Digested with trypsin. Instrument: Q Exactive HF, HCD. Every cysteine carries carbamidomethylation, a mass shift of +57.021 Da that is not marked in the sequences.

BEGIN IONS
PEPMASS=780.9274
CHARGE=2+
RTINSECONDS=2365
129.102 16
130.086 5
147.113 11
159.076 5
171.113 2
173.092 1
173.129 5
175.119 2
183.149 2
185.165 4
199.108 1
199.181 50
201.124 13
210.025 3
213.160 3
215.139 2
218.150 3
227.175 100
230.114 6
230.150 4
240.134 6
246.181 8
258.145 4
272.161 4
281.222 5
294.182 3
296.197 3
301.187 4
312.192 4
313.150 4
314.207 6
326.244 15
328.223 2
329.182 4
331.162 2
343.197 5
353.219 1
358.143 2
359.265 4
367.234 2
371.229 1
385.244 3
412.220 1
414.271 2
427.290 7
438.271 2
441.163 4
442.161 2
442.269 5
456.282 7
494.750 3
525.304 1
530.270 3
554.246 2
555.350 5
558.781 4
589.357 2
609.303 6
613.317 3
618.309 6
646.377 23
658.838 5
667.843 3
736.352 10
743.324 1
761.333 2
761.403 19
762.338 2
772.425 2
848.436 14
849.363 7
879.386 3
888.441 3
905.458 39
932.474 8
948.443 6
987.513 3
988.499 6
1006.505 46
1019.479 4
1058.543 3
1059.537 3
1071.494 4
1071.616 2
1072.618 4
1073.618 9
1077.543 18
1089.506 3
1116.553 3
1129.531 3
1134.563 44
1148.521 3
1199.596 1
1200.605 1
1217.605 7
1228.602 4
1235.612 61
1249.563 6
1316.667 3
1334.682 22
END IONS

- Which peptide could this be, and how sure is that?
  1. ILVTGATGSN(deam)GTEIVK - 99%

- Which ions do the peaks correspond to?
  227.18 = b2 | 1235.61 = y13 | 199.18 = a2 | 1006.51 = y10 | 1134.56 = y12 | 905.46 = y9 | 646.38 = y6 | 1334.68 = y14 | 761.40 = y7 | 1077.54 = y11 | 129.10 = y1-H2O | 326.24 = b3 | 848.44 = y8 | 201.12 = int. VT | 147.11 = y1 | 246.18 = y2 | 1217.61 = y13-H2O | 427.29 = b4 | 230.11 = int. TGA | 240.13 = int. VTG-H2O | 618.31 = y13 2+ | 988.50 = y10-H2O | 314.21 = int. LVT | 609.30 = y13-H2O 2+ | 130.09 = y1-NH3 | 658.84 = y14-H2O 2+ | 173.13 = int. VT-CO | 159.08 = int. TG | 555.35 = b6 | 258.15 = int. VTG | 185.17 = int. LV-CO | 329.18 = int. VTGA | 558.78 = y12-H2O 2+ | 359.27 = y3 | 213.16 = int. LV | 296.20 = int. LVT-H2O | 1059.54 = y11-H2O | 494.75 = y10-H2O 2+ | 667.84 = y14 2+ | 1316.67 = y14-H2O | 1116.55 = y12-H2O | 530.27 = y11-H2O 2+ | 589.36 = y5 | 331.16 = int. TGAT | 173.09 = int. AT | 371.23 = int. LVTG

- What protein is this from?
  Slr0317 protein (slr0317, Q55924), residues 5 to 20.

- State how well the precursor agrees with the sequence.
  A theoretical m/z of 780.9276 puts the error at -0.3 ppm.

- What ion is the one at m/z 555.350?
  The peak at m/z 555.350 is b6: the first 6 residues (ILVTGA), charge 1+.

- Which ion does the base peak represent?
  At m/z 227.175 the ion is b2, which denotes the first 2 residues (IL), charge 1+.